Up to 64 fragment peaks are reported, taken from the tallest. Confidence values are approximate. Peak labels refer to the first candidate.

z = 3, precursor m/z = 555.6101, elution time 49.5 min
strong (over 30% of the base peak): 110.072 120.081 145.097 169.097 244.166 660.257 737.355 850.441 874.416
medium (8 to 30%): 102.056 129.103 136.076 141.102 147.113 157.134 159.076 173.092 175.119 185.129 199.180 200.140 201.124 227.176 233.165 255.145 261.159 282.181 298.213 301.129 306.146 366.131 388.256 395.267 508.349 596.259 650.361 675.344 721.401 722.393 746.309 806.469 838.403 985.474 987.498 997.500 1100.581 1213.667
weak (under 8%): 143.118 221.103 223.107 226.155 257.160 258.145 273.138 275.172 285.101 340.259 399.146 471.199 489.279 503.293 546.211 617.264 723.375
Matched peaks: y1 147.113; y2 244.166; b2 285.101; b4 399.146; b5 546.211; b6 660.257; y1-18 129.103; y2-18 226.155; b2-64 221.103; b6-64 596.259; int. GLS 258.145; int. SYD 366.131; imm H 110.072; imm F 120.081; imm Y 136.076
Peptide: HM(ox)GGFNIGLSYDLPK [0.90]
Elemental formula: C75H113N19O22S
Calculated mass: 1663.8028 Da
Matched intensity: 26%
Bond coverage: 6 of 14
Measured neutral mass: 1663.808 Da
Order taken from the database: H1-M2, I7-L13
Further peaks fit a co-eluting peptide: TAPAILLIHGYTGSPR/3 at m/z 556.32, with b2 173.092; y1 175.119; y7 737.355; y8 874.416; y9 987.498; y10 1100.581; y11 1213.667

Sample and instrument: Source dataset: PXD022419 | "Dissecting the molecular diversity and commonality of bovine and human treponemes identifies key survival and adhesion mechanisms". Conditions of this sample: organism: Treponema pedis; material: cell pellet. Proteolytic enzyme: trypsin. The instrument in this experiment was Q Exactive.